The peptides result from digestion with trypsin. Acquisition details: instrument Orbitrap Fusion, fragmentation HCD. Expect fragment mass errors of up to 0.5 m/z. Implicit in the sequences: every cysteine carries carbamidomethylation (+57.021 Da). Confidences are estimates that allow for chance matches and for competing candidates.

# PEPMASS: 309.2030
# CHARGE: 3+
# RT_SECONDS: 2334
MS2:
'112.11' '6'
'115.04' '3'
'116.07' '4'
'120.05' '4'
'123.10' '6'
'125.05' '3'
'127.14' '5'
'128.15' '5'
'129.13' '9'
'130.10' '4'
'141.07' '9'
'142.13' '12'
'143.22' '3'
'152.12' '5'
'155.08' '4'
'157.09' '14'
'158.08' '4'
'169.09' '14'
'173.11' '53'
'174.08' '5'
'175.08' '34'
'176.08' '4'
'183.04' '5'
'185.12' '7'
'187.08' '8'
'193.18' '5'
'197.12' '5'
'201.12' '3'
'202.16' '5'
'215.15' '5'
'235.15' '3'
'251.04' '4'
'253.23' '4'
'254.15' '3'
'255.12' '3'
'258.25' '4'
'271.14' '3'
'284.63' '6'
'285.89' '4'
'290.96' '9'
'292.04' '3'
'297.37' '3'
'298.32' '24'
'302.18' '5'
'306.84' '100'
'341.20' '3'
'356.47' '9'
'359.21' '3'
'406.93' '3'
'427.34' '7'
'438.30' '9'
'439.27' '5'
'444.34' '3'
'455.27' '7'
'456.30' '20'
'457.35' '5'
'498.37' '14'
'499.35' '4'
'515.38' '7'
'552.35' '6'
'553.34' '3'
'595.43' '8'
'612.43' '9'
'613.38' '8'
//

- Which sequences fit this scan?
  LTVPAIRR 98%

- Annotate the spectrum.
  y1-H2O 157.09
y1 175.08
b2 215.15
y5++ 306.84
y6++ 356.47
y3 444.34
y4-NH3 498.37
y4-NH3 isotope 499.35
y4 515.38
b6 595.43
y5 612.43

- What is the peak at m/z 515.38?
  What appears at m/z 515.38 is y4, namely the last 4 residues (AIRR), charge 1+.

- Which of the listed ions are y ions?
  y1, y3, y4, y5 and y6.